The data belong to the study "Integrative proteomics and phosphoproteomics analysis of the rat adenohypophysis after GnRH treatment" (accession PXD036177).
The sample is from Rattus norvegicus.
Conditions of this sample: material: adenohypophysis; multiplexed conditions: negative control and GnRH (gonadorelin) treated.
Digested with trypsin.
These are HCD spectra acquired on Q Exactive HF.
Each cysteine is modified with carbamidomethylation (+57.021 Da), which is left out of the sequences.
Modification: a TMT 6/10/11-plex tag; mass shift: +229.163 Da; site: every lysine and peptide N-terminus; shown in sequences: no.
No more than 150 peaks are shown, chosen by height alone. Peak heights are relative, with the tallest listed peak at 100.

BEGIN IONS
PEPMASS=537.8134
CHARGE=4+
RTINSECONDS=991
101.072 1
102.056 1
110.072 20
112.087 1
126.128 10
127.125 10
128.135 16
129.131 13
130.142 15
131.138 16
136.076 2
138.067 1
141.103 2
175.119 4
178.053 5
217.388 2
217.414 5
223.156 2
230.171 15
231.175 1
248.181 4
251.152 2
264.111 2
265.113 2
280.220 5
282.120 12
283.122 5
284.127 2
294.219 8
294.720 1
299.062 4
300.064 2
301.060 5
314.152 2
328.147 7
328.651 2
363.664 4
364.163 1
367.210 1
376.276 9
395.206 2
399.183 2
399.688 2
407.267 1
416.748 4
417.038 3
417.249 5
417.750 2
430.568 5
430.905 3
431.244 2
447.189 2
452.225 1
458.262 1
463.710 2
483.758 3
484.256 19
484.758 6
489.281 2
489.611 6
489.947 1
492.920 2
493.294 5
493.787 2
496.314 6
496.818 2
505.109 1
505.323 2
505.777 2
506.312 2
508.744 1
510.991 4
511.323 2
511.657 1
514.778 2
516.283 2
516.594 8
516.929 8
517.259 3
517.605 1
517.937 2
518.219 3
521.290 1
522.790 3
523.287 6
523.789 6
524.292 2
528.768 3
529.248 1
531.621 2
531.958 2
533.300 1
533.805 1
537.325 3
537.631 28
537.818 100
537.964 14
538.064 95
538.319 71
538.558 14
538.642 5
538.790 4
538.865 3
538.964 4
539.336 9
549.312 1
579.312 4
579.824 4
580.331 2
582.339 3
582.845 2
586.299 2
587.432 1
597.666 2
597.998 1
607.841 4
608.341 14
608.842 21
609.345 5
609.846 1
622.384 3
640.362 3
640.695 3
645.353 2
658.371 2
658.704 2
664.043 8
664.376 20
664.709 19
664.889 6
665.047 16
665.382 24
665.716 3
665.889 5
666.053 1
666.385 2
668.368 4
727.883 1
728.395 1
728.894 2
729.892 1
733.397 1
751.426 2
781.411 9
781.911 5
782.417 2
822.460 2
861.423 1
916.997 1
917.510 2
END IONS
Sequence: KPEGDGDKEEK - fairly confident
Chemical formula: C82[13C]16H162N18[15N]4O30
Backbone bonds with an ion: 6 of 10
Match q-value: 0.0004
Precursor neutral mass: 2147.224 Da
Order taken from the database: P2-E3, G4-D5, G6-D7, K8-E9
Fragment matches:
- 102.056: immonium E
- 126.128: reporter
- 127.125: reporter
- 128.135: reporter
- 129.131: reporter
- 130.142: reporter
- 131.138: reporter
- 230.171: whole tag
- 231.175: whole tag iso1
- 294.219: b1++
- 294.720: b1++ iso1
- 376.276: y1
- 407.267: b3++
- 493.294: b5++
- 496.314: y4++
- 496.818: y4++ iso1
- 505.323: y2
- 537.818: p++++
- 538.064: p++++ iso1
- 538.319: p++++ iso2
- 579.312: b7++
- 582.339: y6++
- 582.845: y6++ iso1
- 587.432: b1
- 668.368: y8++
- 781.411: y10++
- 781.911: y10++ iso1
- 782.417: y10++ iso2
- 822.460: b9++